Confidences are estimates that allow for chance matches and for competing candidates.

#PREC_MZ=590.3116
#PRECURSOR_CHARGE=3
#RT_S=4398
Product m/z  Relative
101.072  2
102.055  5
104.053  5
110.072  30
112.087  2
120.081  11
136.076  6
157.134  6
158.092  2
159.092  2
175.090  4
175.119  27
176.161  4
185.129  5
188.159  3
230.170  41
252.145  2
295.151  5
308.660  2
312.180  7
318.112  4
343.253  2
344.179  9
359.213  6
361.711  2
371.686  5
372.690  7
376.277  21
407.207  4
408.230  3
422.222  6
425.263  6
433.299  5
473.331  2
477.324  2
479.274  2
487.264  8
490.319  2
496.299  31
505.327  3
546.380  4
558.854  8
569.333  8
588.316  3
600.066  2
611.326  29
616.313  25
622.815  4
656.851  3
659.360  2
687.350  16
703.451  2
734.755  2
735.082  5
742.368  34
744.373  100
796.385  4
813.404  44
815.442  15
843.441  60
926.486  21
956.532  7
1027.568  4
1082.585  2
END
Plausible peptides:
- [TMT6plex]-EQEAGVLAMDALHR, probability 99%
PTMs: a TMT 6/10/11-plex tag on the N-terminus; Elemental formula: C72[13C]4H126N21[15N]O24S; Theoretical neutral mass: 1767.9141 Da; Share of listed intensity explained: 81%; Backbone bonds with an ion: 13 of 13; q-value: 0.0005; Residues whose order the peaks leave open: none
Peak annotations: 101.072 (Imm-Q), 102.055 (Imm-E), 104.053 (Imm-M), 110.072 (Imm-H), 112.087 (Imm-R-NH3), 157.134 (internal-LA-CO), 158.092 (y1-NH3), 175.119 (y1), 185.129 (internal-LA), 230.170 (whole tag), 295.151 (y2-NH3), 312.180 (y2), 318.112 (internal-AMD), 359.213 (b1), 371.686 (y6++), 407.207 (y7++), 408.230 (y3-NH3), 425.263 (y3), 479.274 (y4-NH3), 487.264 (b2), 496.299 (y4), 588.316 (a3), 611.326 (y5), 616.313 (b3), 659.360 (a4), 687.350 (b4), 742.368 (y6), 744.373 (b5), 796.385 (y7-NH3), 813.404 (y7), 815.442 (a6), 843.441 (b6), 926.486 (y8), 956.532 (b7), 1027.568 (b8), 1082.585 (y10)

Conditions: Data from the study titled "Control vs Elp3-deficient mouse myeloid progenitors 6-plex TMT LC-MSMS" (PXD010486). Biological source: Mus musculus. Sample conditions: material: bone marrow myeloid progenitor cells (Lineage- Sca1- Kit+); genotypes mixed: control (Elp3 floxed) and Elp3-deficient (Elp3 floxed vav-iCre), 3 each. Enzymatic digestion was performed using trypsin. These spectra were measured on Q Exactive.